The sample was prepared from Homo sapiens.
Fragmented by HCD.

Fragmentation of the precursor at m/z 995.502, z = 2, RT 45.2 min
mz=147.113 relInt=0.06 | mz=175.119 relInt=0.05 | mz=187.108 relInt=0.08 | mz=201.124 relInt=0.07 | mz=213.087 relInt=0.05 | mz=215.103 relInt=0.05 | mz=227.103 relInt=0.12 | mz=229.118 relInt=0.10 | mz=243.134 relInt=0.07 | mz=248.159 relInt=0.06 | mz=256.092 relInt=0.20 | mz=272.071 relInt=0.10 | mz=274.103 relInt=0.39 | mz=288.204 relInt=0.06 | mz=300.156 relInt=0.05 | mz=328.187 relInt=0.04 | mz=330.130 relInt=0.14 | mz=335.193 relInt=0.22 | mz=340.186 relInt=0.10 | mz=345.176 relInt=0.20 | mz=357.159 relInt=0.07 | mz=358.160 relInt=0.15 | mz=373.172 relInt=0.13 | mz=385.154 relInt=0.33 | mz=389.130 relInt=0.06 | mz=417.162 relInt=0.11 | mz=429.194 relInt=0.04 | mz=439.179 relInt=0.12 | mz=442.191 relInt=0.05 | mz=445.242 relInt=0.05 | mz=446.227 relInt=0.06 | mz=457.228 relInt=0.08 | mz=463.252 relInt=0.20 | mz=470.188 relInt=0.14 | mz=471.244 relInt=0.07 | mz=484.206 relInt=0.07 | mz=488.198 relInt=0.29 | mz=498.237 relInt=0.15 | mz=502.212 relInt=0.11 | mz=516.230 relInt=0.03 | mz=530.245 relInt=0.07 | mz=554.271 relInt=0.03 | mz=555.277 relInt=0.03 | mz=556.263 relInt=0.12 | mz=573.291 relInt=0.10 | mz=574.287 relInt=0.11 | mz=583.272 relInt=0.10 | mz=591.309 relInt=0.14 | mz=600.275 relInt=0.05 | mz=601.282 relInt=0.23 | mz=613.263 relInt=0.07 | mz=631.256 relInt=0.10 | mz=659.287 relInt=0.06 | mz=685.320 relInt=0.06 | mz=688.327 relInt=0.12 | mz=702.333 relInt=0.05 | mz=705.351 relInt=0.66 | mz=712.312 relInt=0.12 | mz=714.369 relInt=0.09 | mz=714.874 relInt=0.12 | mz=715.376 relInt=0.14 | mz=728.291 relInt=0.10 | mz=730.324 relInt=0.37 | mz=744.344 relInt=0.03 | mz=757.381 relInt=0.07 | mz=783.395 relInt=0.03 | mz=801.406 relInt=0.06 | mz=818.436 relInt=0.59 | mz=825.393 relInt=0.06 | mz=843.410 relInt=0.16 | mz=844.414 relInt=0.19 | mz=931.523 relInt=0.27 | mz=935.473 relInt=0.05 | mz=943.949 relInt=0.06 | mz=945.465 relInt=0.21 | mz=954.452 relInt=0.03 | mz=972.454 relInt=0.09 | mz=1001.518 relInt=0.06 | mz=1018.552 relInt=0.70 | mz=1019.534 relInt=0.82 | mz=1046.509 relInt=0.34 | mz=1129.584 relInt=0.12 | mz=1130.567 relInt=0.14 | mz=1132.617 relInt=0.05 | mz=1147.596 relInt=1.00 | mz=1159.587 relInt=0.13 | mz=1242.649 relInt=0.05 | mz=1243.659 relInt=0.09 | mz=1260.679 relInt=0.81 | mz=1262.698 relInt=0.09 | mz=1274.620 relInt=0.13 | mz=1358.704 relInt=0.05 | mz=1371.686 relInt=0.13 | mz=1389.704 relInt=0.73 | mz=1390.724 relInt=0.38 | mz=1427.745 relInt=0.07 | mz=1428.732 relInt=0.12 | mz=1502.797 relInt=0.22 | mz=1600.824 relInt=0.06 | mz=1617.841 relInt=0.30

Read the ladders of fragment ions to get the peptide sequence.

From precursor m/z 995.502 and charge 2+, the neutral mass comes to 1988.989 Da.

The y ions, taken from the C-terminus, build up from water plus a proton (19.018):
y1 147.113: +128.095 = K
y2 248.159: +101.046 = T
y3 335.193: +87.034 = S
y4 463.252: +128.059 = Q
y5 591.309: +128.057 = Q
y6 705.351: +114.042 = N
y7 818.436: +113.085 = L/I
y8 931.523: +113.087 = L/I
y9 1018.552: +87.029 = S
y10 1147.596: +129.044 = E
y11 1260.679: +113.083 = L/I
y13 1502.797: +242.118 = a gap that may be E + L/I, or K + N, or N + Q (this step gives no order)
y14 1617.841: +115.044 = D
The last y ion falls 372.16 short of MH+, which corresponds to a mass that would fit W + W

b ladder, starting at 1.007 for a proton, read from the N-terminus:
b 274.103: +273.096 = a gap that may be C(+57.02) + L/I, or S + W (this step gives no order)
b 373.172: +99.069 = V
b 488.198: +115.026 = D
b 601.282: +113.084 = L/I
b 730.324: +129.042 = E
b 843.410: +113.086 = L/I
b 972.454: +129.044 = E

Sequence with mass gaps: {273.096}VDLELESLLNQQSTK. L is written for L/I.

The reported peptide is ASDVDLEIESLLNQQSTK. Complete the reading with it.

Gap 273.096 -> ASD (273.096)
Whole peptide: calculated 1988.990 Da, measured 1988.989.

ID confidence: high
Fragment annotation:
- 147.113: y1+
- 248.159: y2+
- 335.193: y3+
- 463.252: y4+
- 591.309: y5+
- 705.351: y6+
- 818.436: y7+
- 931.523: y8+
- 1018.552: y9+
- 1147.596: y10+
- 1260.679: y11+
- 1502.797: y13+
- 1617.841: y14+
- 274.103: b3+
- 373.172: b4+
- 488.198: b5+
- 601.282: b6+
- 730.324: b7+
- 843.410: b8+
- 972.454: b9+
- 445.242: y4-H2O+
- 446.227: y4-NH3+
- 574.287: y5-NH3+
- 688.327: y6-NH3+
- 801.406: y7-NH3+
- 1001.518: y9-NH3+
- 1129.584: y10-H2O+
- 1130.567: y10-NH3+
- 1243.659: y11-NH3+
- 256.092: b3-H2O+
- 470.188: b5-H2O+
- 583.272: b6-H2O+
- 712.312: b7-H2O+
- 825.393: b8-H2O+
- 345.176: a4+
- 573.291: a6+
- 702.333: a7+
- 187.108: internal DV-CO
- 201.124: internal SL
- 215.103: internal DV
- 229.118: internal DL
- 243.134: internal LE
- 328.187: internal VDL
- 330.130: internal DVD
- 358.160: internal DLE
- 417.162: internal SDVD
- 457.228: internal VDLE
- 471.244: internal DLEI